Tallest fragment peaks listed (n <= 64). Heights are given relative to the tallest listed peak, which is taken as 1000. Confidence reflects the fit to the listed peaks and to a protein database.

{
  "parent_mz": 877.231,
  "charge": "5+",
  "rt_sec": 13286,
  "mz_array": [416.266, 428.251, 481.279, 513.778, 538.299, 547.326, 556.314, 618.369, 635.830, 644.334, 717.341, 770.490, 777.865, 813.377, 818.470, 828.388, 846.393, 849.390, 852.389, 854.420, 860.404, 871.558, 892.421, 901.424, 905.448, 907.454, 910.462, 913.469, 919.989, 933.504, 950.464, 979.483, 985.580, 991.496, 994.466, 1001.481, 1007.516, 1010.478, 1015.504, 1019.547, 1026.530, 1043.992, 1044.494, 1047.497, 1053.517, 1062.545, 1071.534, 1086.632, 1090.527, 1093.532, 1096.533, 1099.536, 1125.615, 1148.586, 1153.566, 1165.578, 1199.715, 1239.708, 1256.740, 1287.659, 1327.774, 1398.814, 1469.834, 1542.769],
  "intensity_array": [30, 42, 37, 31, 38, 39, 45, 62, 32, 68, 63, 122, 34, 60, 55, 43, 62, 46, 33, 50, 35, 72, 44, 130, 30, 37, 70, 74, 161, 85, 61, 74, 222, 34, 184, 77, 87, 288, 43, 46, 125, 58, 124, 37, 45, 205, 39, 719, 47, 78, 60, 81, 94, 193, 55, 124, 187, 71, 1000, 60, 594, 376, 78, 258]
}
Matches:
1) SKKDEEPVLVEEDSSEWVVDDQPAKPASPQEDSLATWLK, good, 90%
Modified residues: none; Elemental formula: C192H297N47O70; Calculated monoisotopic mass: 4381.1125 Da; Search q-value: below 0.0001; Protein: Uncharacterized protein (BN1205_039140, B9QKS9); Location: 28-66; Organism: Toxoplasma gondii; Neutral mass: 4381.119 Da; Residues whose order the peaks leave open: S1-E6, P7-V8, E11-E16, D20-Q22, P23-K25, P26-S28, P29-Q30, S33-L34, T36-K39
Labelled peaks:
547.326	y(4)
618.369	y(5)
818.470	y(7)
933.504	y(8)
1062.545	y(9)
1287.659	y(11)
644.334	y(11)^2
1542.769	y(14)
919.989	y(17)^2
1148.586	y(21)^2
717.341	b(6)
913.469	b(8)
513.778	b(9)^2
1125.615	b(10)
901.424	b(16)^2
994.466	b(17)^2
1043.992	b(18)^2
1093.532	b(19)^2
1090.527	y(20)-17^2
828.388	b(15)-17^2
892.421	b(16)-18^2
1044.494	b(18)^2 iso1
Another precursor seems to contribute: TALAAAGLTNTGALIAGLR (2+, m/z 878.01): b(5) 428.251, y(8) 770.490, y(10) 985.580, y(11) 1086.632, y(12) 1199.715, y(13) 1256.740, y(14) 1327.774, y(15) 1398.814

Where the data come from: Species listed for the study: Homo sapiens and Toxoplasma gondii RH. Conditions of this sample: strain: RH AP2XII-1 mAID / AP2XI-2 mAID; material: infected human foreskin fibroblast cells; genotype: AP2XII-1 and AP2XI-2 conditional double knockdown (auxin-inducible degron); treatment: indole-3-acetic acid (AP2 depletion); time: 48 h; medium: DMEM with 10% fetal bovine serum. enzyme=trypsin. Which instrument? Q Exactive HF.